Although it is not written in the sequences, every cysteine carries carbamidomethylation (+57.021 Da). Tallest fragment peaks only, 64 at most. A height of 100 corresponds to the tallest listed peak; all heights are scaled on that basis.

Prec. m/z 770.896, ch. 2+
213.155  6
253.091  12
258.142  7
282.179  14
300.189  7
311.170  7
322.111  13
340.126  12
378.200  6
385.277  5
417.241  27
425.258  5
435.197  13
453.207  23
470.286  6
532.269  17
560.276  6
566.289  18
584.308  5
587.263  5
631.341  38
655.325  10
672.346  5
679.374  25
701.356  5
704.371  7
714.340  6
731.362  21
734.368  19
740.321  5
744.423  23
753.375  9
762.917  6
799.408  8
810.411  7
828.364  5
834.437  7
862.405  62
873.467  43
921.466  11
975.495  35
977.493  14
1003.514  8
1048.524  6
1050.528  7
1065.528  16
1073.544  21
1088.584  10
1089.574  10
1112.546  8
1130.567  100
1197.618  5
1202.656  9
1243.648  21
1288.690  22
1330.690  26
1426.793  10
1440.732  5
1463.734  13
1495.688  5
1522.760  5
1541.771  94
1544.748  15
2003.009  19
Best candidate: DHSLLLMGEELQR
Estimated confidence: confident
Mods: none
Formula: C65H109N19O22S
Calculated mass: 1539.7715 Da
Matched intensity: 28%
From protein: Coiled-coil domain-containing protein 27 (Ccdc27, Q3V036)
Protein's organism: Mus musculus
Measured neutral mass: 1539.777 Da
Interpreted peaks: 253.091 b2 | 322.111 b3-H2O | 340.126 b3 | 435.197 b4-H2O | 453.207 b4 | 566.289 b5 | 679.374 b6 | 704.371 y12-H2O++ | 714.340 y6-NH3 | 731.362 y6 | 810.411 b7 | 862.405 y7 | 975.495 y8 | 1088.584 y9 | 1288.690 y11

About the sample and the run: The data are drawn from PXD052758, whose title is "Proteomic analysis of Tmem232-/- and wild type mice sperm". organism=Mus musculus. Recorded for this sample: material: sperm from caudal epididymis; time: 8 weeks old; multiplexed genotypes: Tmem232 knockout and wild type. The protease used was trypsin. Instrument for these spectra: timsTOF Pro. Processing: isotope clusters collapsed and converted to charge 1; other peaks left as measured.